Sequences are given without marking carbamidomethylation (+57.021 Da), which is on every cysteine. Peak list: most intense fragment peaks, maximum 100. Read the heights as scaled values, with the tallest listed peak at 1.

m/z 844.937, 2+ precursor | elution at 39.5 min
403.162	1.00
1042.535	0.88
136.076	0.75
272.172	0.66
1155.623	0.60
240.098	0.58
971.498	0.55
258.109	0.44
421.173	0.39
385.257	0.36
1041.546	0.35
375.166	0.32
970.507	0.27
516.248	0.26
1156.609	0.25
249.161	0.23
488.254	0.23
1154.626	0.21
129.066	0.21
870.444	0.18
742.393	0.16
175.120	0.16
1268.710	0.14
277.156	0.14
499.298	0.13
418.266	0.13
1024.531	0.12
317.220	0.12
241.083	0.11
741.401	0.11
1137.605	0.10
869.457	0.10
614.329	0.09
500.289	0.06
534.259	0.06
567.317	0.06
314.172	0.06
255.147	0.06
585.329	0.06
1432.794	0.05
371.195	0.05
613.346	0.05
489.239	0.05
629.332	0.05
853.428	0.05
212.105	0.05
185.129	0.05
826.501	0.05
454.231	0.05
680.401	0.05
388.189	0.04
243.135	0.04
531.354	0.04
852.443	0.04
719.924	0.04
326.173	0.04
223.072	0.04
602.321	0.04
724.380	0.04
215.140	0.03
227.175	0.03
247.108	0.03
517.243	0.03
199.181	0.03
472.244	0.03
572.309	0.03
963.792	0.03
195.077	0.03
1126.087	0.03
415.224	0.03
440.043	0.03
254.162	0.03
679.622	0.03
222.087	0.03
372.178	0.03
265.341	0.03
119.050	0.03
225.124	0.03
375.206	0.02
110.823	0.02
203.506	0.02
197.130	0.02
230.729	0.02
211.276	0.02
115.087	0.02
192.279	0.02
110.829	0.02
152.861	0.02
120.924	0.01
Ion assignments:
- y1+ +R, 175.120
- y2+ +P, 272.172
- y3+ +L, 385.257
- y4+ +N, 499.298
- y5+ +N(deam), 614.329
- y6+ +Q, 742.393
- y7+ +Q, 870.444
- y8+ +T, 971.498
- y9+ +A, 1042.535
- y10+ +L, 1155.623
- y11+ +I, 1268.710
- b2+ +EQ, 258.109
- b3+ +Y, 421.173
- b4+ +I, 534.259
- y2-H2O+, 254.162
- y2-NH3+, 255.147
- y7-NH3+, 853.428
- y9-H2O+, 1024.531
- y10-H2O+, 1137.605
- b2-H2O+, 240.098
- b2-NH3+, 241.083
- b3-H2O+, 403.162
- b4-H2O+, 516.248
- b5-H2O+, 629.332
- int(LA), 185.129
- int(IL-CO), 199.181
- int(IL), 227.175
- int(YI-CO), 249.161
- int(YI), 277.156
- imm(Y), 136.076
Candidate: EQYILATQQN(deam)NLPR
P(correct): 0.35
Next best: EQYILATQQNN(deam)LPR 0.30; EQYILATQQ(deam)NNLPR 0.20; EQYILATQ(deam)QNNLPR 0.15
Positional isomers that this scan does not fully resolve.
Measured neutral mass: 1687.859 Da

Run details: The sample comes from Homo sapiens. The peptides result from digestion with trypsin. Fragmentation method: HCD.